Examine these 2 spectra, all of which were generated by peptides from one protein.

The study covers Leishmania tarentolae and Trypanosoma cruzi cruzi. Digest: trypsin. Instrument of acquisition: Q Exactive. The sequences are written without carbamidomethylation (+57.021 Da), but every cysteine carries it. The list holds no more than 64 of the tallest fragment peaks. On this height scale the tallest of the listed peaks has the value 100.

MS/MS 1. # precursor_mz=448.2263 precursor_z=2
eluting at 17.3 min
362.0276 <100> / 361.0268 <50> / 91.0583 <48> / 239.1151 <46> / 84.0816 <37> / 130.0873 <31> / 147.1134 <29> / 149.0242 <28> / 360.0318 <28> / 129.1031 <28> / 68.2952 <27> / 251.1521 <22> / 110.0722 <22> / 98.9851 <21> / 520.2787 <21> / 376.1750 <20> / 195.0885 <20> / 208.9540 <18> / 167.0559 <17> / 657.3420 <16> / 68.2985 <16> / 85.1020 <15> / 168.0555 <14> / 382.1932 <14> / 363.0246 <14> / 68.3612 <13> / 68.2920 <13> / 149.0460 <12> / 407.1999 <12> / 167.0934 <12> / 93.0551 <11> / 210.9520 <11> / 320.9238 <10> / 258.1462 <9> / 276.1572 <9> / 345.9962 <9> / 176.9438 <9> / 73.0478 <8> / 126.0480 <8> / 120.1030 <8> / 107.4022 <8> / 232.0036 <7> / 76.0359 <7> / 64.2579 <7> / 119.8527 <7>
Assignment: THHLMEK, 0.99
Ions assigned: 147.1134 y1 +K | 276.1572 y2 +E | 407.1999 y3 +M | 520.2787 y4 +L | 657.3420 y5 +H | 239.1151 b2 +TH | 376.1750 b3 +H | 129.1031 y1-H2O | 130.0873 y1-NH3 | 258.1462 y2-H2O | 382.1932 internal HLM | 84.0816 imm K-NH3 | 110.0722 imm H

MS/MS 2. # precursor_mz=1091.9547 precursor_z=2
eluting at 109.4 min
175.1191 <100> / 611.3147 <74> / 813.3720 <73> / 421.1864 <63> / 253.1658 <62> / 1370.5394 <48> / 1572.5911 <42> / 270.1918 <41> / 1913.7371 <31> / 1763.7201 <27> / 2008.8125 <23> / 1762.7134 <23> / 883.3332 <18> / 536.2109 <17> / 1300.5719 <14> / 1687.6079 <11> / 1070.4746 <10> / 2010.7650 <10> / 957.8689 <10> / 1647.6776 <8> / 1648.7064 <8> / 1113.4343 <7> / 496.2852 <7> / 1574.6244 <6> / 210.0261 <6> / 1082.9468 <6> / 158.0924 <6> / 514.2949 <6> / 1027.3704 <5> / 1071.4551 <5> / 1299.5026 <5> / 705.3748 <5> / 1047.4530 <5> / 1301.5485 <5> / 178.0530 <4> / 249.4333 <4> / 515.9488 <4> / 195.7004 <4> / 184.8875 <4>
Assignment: IRPEDSDAWTESMEDMDR, 0.99
Ions assigned: 175.1191 y1 +R | 421.1864 y3 +MD | 536.2109 y4 +D | 883.3332 y7 +SME | 1113.4343 y9 +TE | 1299.5026 y10 +W | 1370.5394 y11 +A | 1572.5911 y13 +SD | 1687.6079 y14 +D | 1913.7371 y16 +PE | 270.1918 b2 +IR | 496.2852 b4 +PE | 611.3147 b5 +D | 813.3720 b7 +SD | 1070.4746 b9 +AW | 1300.5719 b11 +TE | 1647.6776 b14 +SME | 1762.7134 b15 +D | 2008.8125 b17 +MD | 158.0924 y1-NH3 | 253.1658 b2-NH3 | 1082.9468 precursor-H2O 2+ | 1763.7201 b15 13C

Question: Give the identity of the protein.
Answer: Uncharacterized protein (LtaPh_3535400, A0A640KU25, Leishmania tarentolae).

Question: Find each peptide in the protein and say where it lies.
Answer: IRPEDSDAWTESMEDMDR (243-260), THHLMEK (403-409).

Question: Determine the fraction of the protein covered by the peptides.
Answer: A total of 25 of 440 residues (6%).